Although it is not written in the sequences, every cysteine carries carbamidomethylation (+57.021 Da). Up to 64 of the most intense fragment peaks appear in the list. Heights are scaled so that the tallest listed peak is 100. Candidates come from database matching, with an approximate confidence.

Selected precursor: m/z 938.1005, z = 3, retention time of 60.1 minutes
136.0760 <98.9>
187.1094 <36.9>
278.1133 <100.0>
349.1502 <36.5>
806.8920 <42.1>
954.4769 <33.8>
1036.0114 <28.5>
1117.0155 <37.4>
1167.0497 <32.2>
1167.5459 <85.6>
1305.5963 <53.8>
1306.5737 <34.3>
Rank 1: YNAMTYIDEVHAVGMYGAHGGGITER
ID confidence: 0.60
Precursor neutral mass: 2811.280 Da
Fragment matches: 278.11 (b2), 136.08 (imm(Y)), 1167.55 (y22++ 13C), 1305.60 (y13), 806.89 (y16++), 349.15 (b3), 954.48 (y10), 1167.05 (y22++)

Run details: Sample species: Brucella abortus. Experimental condition: strain: 104-M; material: cells. The peptides result from digestion with trypsin. The instrument used was Q Exactive.